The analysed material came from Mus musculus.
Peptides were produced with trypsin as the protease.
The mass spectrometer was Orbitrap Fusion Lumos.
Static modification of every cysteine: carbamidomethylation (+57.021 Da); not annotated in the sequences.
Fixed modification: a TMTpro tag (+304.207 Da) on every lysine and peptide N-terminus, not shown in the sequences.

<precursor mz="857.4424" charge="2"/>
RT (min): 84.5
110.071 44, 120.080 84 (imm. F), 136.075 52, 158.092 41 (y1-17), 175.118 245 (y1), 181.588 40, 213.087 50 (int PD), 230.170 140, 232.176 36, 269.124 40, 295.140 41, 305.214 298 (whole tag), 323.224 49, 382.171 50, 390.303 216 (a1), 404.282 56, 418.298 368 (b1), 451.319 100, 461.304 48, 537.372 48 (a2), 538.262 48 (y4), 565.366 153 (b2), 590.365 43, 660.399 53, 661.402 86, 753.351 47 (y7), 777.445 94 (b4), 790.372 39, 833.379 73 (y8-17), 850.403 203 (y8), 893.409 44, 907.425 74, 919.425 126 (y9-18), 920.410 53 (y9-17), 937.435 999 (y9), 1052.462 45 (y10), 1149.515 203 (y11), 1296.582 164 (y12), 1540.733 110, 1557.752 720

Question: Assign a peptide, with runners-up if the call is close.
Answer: {"IFPDSPGGTSFER": "very high, 99%"}